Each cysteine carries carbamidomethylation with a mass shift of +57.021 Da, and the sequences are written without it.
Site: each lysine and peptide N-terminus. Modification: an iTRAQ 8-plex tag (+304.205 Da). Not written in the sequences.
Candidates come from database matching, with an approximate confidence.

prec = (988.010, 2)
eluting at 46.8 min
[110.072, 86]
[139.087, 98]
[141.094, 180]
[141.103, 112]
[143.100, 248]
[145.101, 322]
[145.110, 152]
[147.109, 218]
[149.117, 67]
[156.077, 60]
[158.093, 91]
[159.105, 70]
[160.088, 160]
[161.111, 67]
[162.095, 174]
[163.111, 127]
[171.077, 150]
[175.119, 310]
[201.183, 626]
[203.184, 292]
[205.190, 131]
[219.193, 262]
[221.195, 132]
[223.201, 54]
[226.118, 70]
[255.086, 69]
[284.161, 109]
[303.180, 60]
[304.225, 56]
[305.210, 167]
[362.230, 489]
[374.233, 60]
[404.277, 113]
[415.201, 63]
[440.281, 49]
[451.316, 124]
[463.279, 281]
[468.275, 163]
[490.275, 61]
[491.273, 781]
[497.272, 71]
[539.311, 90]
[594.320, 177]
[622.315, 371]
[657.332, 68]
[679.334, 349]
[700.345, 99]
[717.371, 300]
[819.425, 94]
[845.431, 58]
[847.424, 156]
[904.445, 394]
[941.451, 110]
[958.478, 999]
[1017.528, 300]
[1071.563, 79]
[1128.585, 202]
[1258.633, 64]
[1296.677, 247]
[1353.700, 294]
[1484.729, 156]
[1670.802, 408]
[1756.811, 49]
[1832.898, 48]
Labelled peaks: 158.093 -> y1-NH3, 171.077 -> internal P[Oxidation]G, 175.119 -> y1, 226.118 -> internal GPA, 284.161 -> internal GIP[Oxidation], 303.180 -> y3, 305.210 -> intact tag, 362.230 -> b1, 415.201 -> internal PGLM[Oxidation], 463.279 -> a2, 491.273 -> b2, 594.320 -> a3, 622.315 -> b3, 679.334 -> b4, 700.345 -> y7-NH3, 717.371 -> y7, 845.431 -> y9, 847.424 -> b6, 904.445 -> b7, 941.451 -> y10-NH3, 958.478 -> y10, 1017.528 -> b8, 1071.563 -> y11, 1128.585 -> y12, 1258.633 -> b11, 1296.677 -> y14, 1353.700 -> y15, 1484.729 -> y16
Suggested sequence: GEMGPAGIP[Oxidation]GAPGLM[Oxidation]GAR, probability 0.90
Modified residues: oxidation on P9 and oxidation on M15 | Intensity explained: 57% | Cleavages seen: 11 of 17 | Protein: Collagen alpha-1(III) chain (COL3A1, P02461) | Location: 396-413 | Taxon: Homo sapiens | Measured neutral mass: 1974.005 Da

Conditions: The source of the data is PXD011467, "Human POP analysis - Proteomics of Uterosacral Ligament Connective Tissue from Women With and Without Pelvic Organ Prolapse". The sample was sourced from Homo sapiens. The sample was digested using trypsin. The instrument was Q Exactive.